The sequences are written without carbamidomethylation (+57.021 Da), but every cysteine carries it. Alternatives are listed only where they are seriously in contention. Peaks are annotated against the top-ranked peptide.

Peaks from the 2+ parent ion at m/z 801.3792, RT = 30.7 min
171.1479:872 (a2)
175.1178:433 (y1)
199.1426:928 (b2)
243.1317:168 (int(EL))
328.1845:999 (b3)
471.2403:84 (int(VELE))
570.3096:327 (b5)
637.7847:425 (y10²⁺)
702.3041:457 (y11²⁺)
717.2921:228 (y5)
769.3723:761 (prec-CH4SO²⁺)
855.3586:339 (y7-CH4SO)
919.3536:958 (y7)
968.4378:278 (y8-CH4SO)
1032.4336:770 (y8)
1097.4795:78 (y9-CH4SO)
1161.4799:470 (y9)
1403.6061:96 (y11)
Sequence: VVELEISDHEM(ox)ER
Confidence in the match: firm
Modifications: oxidation on M11
Molecular formula: C66H108N18O26S
Mass error: +2.2 ppm
Explained intensity: 100%
Bonds covered: 7 of 12
Observed mass: 1600.744 Da
Order taken from the database: S7-D8, H9-E12

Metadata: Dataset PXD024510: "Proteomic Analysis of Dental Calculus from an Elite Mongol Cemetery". Cleavage enzyme: trypsin. The instrument was Q Exactive.